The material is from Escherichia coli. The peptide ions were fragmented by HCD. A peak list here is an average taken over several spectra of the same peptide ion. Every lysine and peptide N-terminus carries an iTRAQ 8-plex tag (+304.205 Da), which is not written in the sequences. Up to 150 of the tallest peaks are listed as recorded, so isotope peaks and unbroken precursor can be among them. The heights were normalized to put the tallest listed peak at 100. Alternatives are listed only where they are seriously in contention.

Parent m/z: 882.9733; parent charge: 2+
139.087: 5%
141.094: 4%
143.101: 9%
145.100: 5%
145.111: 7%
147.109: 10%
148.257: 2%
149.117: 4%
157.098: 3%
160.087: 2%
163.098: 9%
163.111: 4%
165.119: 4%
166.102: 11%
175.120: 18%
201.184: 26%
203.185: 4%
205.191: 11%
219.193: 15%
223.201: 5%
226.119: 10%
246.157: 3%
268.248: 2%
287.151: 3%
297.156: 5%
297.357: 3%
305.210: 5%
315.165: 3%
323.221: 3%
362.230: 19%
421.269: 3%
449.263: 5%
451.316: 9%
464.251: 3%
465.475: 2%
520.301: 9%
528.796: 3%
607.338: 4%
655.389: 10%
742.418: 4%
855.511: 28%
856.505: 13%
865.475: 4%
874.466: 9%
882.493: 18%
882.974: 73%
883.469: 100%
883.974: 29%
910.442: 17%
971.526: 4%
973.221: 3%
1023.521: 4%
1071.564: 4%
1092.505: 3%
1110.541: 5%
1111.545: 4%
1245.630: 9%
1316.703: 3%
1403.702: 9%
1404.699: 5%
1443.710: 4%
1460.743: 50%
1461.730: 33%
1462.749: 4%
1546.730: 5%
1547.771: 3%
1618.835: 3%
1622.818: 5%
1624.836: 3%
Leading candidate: GSASSTDLSPQAIAR (confidence 99%)
Modified residues: only the fixed ones
Explained intensity: 55%
Backbone bonds with an ion: 10 of 14
Taxon: Escherichia coli
Peak assignments: [(175.120, "y1"), (246.157, "y2"), (297.156, "int PQA"), (305.210, "tag ion"), (362.230, "b1"), (421.269, "a2"), (449.263, "b2"), (520.301, "b3"), (607.338, "b4"), (655.389, "y6"), (742.418, "y7"), (855.511, "y8"), (856.505, "y8 13C"), (874.466, "precursor-NH3^2"), (882.974, "precursor^2"), (883.469, "precursor^2 13C"), (883.974, "precursor^2 13C2"), (910.442, "b7"), (1023.521, "b8"), (1071.564, "y10"), (1092.505, "b9-H2O"), (1110.541, "b9"), (1111.545, "b9 13C"), (1245.630, "y12"), (1316.703, "y13"), (1403.702, "y14"), (1404.699, "y14 13C")]